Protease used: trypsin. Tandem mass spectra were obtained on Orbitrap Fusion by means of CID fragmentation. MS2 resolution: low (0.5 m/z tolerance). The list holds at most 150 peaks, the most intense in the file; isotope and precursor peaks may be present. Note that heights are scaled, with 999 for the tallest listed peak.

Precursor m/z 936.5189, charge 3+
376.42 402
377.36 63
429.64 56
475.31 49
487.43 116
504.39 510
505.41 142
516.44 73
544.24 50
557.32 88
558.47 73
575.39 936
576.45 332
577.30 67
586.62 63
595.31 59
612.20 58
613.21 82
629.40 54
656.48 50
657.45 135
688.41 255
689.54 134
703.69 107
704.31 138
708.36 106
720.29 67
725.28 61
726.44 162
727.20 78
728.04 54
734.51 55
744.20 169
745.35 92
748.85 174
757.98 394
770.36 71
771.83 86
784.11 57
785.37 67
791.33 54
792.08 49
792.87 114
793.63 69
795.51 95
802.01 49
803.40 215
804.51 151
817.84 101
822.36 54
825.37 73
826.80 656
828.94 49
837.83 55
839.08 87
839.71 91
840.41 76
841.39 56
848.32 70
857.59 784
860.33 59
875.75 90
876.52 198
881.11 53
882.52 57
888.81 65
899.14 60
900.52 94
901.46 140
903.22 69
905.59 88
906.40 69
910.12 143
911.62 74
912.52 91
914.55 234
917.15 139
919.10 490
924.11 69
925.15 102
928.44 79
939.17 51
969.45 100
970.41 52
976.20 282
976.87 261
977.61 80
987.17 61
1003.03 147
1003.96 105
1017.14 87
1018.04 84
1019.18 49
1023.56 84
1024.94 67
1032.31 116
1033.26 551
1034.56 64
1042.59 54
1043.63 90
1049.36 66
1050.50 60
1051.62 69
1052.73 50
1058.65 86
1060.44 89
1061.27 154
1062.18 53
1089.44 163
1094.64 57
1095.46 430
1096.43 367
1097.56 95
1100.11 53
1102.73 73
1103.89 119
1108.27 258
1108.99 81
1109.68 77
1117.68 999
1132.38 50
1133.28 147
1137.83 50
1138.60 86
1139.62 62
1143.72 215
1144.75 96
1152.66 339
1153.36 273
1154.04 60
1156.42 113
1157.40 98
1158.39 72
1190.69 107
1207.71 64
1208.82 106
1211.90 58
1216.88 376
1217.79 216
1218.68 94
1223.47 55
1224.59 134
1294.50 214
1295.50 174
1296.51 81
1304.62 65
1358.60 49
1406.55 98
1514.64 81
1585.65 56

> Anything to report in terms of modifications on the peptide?
Yes. To report: a TMT 6/10/11-plex tag on K12 and a TMT 6/10/11-plex tag on K21.

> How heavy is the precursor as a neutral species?
Multiplying (m/z − 1.00728) by 3 gives a neutral mass of 2806.535 Da.

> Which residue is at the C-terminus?
Lysine, K.

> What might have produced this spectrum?
SLDLDSIIAEVK[+229.1629]AQYEDIAQK[+229.1629]
How sure: high

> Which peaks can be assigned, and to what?
376.42: y1
377.36: y1 isotope
504.39: y2
505.41: y2 isotope
544.24: b5
557.32: y3-H2O
575.39: y3
576.45: y3 isotope
613.21: b6-H2O
688.41: y4
689.54: y4 isotope
726.44: b7-H2O or y15+++
744.20: b7
745.35: b7 isotope
792.87: b13++
803.40: y5
826.80: y10++
914.55: y6-H2O
928.44: b9
976.20: y13++
1003.03: b16++
1060.44: b17++
1089.44: y15++
1095.46: y7
1096.43: y7 isotope
1108.27: b18-H2O++
1138.60: b11-H2O
1139.62: b11-H2O isotope
1143.72: b19-H2O++
1152.66: b19++
1156.42: b11
1157.40: b11 isotope
1216.88: b20++
1294.50: y9
1295.50: y9 isotope

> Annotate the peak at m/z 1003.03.
At m/z 1003.03: b16++, corresponding to the first 16 residues (SLDLDSIIAEVKAQYE), charge 2+.

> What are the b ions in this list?
b5, b7, b9, b11, b13, b16, b17, b19 and b20.